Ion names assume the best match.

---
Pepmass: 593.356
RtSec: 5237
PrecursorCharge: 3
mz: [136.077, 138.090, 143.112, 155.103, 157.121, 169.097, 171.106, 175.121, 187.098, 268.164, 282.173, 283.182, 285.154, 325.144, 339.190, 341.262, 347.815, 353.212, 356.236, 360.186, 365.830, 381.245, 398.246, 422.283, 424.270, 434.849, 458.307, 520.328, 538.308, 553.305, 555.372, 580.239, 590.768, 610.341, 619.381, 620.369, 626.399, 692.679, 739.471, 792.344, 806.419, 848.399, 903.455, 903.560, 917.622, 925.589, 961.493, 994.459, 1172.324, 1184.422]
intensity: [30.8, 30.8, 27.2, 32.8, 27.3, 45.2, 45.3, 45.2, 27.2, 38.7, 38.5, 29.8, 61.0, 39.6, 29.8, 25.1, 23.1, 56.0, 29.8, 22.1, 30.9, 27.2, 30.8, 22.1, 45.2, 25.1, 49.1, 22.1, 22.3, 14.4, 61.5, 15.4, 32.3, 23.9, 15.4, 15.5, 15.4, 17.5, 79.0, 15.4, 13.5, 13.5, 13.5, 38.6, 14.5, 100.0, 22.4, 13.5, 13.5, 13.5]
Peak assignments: 925.589 y9 | 739.471 y7 | 555.372 y5 | 285.154 b3 | 458.307 y4 | 175.121 y1 | 398.246 b4 | 626.399 y6
What it could be:
* GLNLAVADVSVLAPALVR: probable, 90%
Modifications: none
Theoretical neutral mass: 1777.0462 Da
Explained intensity: 29%
Backbone bonds with an ion: 8 of 17
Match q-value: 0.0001
From protein: 2-polyprenyl-6-methoxyphenol hydroxylase and related FAD-dependent oxidoreductases (Cgl1077, Q8NRH2)
Residues: 298-315
Measured neutral mass: 1777.046 Da

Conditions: The sample was obtained from Corynebacterium glutamicum ATCC 13032. Sample conditions: strain: ATCC 13032; genotype: wild type; material: cells; medium: glucose minimal medium; time: late exponential phase; treatment: regular iron; dose: 36 µM iron. Peptides were generated by digestion with trypsin. The instrument in this experiment was TripleTOF 6600.